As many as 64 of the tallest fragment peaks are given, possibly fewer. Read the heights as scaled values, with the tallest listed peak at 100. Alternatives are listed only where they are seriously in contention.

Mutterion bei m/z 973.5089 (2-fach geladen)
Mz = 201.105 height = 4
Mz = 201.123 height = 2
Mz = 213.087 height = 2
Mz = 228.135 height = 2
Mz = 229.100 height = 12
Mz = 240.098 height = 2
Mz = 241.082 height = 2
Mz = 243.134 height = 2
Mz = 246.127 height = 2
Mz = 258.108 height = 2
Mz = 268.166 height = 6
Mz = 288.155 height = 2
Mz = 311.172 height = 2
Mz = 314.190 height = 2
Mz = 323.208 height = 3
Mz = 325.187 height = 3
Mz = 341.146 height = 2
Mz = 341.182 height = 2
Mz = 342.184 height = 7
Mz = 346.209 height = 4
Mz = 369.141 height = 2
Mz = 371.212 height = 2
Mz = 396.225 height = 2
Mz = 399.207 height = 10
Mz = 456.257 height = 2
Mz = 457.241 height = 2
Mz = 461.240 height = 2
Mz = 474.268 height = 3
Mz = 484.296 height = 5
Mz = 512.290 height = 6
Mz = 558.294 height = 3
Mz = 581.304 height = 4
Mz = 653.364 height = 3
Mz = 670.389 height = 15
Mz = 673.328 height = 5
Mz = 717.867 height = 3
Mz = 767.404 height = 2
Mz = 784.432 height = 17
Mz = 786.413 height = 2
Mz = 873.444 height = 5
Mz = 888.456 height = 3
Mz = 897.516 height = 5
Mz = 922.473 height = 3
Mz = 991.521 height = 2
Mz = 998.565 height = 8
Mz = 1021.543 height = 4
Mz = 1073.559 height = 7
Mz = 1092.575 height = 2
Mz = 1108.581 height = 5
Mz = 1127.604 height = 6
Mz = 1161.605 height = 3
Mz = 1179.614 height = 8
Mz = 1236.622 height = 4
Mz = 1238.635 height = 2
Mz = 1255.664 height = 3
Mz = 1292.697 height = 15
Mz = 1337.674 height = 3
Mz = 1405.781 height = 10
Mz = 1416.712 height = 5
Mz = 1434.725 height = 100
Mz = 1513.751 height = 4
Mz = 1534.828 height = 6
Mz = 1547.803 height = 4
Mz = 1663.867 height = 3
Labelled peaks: 201.105: internal PM-CO, 201.123: internal VT, 229.100: internal PM, 268.166: b3, 288.155: internal VTS, 325.187: internal LPN, 342.184: internal LPM, 371.212: a4, 399.207: b4, 461.240: internal PTYV, 484.296: a5, 512.290: b5, 673.328: y6, 717.867: y13^2, 786.413: y7, 888.456: y16^2, 1236.622: y11, 1337.674: y12, 1416.712: y13-H2O, 1434.725: y13, 1547.803: y14
Peptide: GLPMIPTYVTSLPNGTER
Reliability: very strong, 99%
Alternatives: n/a
Modified residues: none
Monoisotopic mass: 1944.9979 Da
Precursor mass error: +2.7 ppm
Share of listed intensity explained: 51%
Backbone bonds with an ion: 8 of 17
Protein match: Putative glucokinase-2 (EMI2, Q04409)
Order taken from the database: G1-L2, Y8-S11, P13-R18

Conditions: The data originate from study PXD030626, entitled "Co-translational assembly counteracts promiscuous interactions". Derived from Saccharomyces cerevisiae. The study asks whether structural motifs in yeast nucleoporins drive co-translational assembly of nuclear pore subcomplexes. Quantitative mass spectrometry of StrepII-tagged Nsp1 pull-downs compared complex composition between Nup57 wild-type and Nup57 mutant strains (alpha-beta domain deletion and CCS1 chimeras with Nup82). Recorded for this sample: material: affinity pull-down eluate. Proteolytic enzyme: trypsin. Mass spectrometer: Orbitrap Fusion Lumos. Note that fragments of known charge are reported as if singly charged.